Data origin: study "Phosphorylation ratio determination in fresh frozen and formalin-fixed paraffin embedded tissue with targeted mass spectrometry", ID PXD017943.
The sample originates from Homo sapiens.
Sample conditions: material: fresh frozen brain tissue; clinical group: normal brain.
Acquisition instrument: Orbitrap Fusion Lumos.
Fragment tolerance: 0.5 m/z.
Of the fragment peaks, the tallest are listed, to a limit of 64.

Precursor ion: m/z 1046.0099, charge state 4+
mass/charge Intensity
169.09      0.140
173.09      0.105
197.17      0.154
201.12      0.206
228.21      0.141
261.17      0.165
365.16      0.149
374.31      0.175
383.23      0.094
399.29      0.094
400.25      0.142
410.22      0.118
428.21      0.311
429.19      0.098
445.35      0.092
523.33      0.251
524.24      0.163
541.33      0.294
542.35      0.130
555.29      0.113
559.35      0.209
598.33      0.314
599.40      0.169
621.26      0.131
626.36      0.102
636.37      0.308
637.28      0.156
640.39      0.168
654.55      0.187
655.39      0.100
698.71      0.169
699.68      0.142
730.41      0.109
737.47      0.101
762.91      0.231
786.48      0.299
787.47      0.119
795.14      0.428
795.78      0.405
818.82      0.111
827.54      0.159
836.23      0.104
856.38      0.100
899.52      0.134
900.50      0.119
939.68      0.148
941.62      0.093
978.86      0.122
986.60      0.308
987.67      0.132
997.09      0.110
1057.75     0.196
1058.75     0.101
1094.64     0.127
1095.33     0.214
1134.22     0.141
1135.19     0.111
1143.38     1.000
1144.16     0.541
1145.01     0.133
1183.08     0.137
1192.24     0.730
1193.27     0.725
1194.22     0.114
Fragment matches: -
ID: not identified
Neutral mass: 4180.010 Da